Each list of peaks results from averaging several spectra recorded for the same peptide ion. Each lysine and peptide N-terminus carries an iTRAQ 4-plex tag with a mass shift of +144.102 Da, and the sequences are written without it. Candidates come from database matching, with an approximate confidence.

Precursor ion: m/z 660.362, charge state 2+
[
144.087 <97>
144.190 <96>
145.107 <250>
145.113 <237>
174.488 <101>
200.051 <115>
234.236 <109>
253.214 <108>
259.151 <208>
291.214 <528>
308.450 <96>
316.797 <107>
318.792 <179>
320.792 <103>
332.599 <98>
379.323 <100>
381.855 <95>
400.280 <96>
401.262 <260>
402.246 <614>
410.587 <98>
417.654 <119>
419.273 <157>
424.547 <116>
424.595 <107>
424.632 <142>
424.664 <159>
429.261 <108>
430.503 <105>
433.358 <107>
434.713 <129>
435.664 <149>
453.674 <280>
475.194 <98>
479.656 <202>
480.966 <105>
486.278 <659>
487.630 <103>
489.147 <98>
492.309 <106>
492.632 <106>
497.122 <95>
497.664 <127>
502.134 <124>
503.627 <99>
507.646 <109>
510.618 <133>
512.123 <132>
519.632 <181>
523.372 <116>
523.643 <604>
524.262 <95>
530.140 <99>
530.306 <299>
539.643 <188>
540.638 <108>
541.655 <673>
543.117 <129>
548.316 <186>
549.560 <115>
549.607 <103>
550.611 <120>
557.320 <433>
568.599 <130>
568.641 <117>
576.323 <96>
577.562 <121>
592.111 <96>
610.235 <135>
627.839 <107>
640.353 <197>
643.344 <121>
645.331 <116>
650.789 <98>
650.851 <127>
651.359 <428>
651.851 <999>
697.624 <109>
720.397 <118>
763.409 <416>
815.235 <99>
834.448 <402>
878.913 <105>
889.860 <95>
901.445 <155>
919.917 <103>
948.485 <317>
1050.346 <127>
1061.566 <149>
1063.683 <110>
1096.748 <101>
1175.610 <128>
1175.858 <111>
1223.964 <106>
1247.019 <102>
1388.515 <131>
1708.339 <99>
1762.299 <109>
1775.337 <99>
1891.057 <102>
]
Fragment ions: y1 at 291.214; y2 at 419.273; y3 at 548.316; y5 at 763.409; y6 at 834.448; y7 at 948.485; y8 at 1061.566; b1 at 259.151; b3 at 486.278; b4 at 557.320; b7 at 901.445; y2-H2O at 401.262; y2-NH3 at 402.246; y3-H2O at 530.306; y4-NH3 at 645.331; b5-H2O at 640.353; parent-H2O++ at 651.359; parent-NH3++ at 651.851; cleaved tag at 145.107
Peptide matches:
* NINATNEQK (0.99)
Modified residues: only the fixed ones
Residues whose order the peaks leave open: T5-N6

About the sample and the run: Source organism: Plasmodium falciparum. The spectra were recorded with HCD fragmentation.